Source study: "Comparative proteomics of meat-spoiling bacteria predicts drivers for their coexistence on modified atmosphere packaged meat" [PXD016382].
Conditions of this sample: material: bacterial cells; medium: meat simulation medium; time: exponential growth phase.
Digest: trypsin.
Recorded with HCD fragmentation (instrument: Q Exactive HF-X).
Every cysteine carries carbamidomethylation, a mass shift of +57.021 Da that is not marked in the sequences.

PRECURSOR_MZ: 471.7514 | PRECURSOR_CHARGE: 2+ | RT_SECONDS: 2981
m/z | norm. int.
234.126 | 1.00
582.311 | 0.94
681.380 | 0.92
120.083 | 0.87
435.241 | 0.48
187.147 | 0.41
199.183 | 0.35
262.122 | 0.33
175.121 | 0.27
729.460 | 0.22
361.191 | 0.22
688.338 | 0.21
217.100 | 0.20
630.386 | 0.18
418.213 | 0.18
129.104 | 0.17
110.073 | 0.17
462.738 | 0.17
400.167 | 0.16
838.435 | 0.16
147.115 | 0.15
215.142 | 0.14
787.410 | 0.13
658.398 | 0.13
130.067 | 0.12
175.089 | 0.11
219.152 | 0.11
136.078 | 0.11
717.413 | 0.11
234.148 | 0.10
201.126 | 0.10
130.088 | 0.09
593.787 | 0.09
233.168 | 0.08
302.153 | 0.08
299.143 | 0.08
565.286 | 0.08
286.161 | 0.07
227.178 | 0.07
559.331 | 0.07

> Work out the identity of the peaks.
175.121 [y1 +R]; 435.241 [y3 +PY]; 582.311 [y4 +F]; 681.380 [y5 +V]; 262.122 [b2 +NF]; 361.191 [b3 +V]; 418.213 [y3-NH3]; 565.286 [y4-NH3]; 234.126 [a2]; 120.083 [F immonium]; 136.078 [Y immonium]

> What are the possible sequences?
NFVFPYR
Posterior probability: 98%

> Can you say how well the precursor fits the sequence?
The theoretical value, m/z 471.7452, yields a relative error of +13.0 ppm.